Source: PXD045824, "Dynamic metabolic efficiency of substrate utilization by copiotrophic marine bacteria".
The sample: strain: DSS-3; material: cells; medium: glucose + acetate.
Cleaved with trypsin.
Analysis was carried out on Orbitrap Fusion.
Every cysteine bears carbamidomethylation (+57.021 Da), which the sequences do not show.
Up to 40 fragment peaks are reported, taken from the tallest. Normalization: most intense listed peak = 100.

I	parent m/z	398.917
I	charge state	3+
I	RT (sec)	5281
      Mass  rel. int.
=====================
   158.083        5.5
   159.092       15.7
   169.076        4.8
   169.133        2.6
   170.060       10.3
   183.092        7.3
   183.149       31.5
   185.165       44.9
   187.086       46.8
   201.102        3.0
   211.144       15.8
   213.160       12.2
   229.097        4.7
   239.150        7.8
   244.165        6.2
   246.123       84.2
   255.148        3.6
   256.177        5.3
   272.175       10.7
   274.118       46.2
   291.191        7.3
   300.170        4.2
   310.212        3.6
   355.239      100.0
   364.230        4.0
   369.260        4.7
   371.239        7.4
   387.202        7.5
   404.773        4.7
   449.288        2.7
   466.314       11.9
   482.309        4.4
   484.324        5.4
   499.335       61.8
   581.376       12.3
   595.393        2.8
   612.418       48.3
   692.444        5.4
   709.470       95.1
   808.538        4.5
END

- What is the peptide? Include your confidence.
  #1 SWIVPLVRPK (0.99)

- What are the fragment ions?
  m/z 159.092: imm. W
m/z 183.149: internal PL-CO
m/z 185.165: internal IV-CO
m/z 211.144: internal PL
m/z 213.160: internal IV
m/z 244.165: y2
m/z 246.123: a2
m/z 256.177: internal VR
m/z 272.175: internal WI-CO
m/z 274.118: b2
m/z 300.170: internal WI
m/z 310.212: internal IVP
m/z 355.239: y6^2
m/z 369.260: internal LVR
m/z 387.202: b3
m/z 404.773: y7^2
m/z 466.314: internal PLVR
m/z 482.309: y4-NH3
m/z 499.335: y4
m/z 595.393: y5-NH3
m/z 612.418: y5
m/z 692.444: y6-NH3
m/z 709.470: y6
m/z 808.538: y7

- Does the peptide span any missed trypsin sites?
  The peptide contains none.

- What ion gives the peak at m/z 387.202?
  mz=387.202; ion=b3; description=the first 3 residues (SWI), charge 1+